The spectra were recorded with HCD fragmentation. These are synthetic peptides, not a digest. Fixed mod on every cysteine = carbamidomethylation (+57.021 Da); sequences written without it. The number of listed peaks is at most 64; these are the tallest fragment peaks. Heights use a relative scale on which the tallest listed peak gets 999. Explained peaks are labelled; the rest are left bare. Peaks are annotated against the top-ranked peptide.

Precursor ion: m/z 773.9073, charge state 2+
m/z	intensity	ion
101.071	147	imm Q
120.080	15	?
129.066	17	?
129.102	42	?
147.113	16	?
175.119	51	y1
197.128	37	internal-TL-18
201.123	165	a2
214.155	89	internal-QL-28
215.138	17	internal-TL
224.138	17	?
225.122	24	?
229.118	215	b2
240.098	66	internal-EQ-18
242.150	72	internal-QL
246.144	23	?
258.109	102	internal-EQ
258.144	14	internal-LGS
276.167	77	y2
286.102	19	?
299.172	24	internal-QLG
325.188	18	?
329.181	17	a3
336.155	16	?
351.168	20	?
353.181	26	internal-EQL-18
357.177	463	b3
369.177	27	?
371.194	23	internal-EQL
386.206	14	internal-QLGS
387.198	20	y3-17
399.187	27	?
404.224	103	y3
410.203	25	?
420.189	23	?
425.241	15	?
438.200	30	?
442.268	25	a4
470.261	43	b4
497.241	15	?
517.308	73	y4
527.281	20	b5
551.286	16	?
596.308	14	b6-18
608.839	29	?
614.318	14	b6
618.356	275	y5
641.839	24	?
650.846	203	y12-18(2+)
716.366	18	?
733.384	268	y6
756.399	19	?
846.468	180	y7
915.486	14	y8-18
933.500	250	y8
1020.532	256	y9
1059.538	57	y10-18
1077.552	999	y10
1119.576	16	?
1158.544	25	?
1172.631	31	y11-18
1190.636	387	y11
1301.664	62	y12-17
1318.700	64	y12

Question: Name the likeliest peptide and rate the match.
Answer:
1) VEQLGSSLDTLQTR	confident

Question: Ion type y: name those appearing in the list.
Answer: y1, y2, y3, y4, y5, y6, y7, y8, y9, y10, y11 and y12.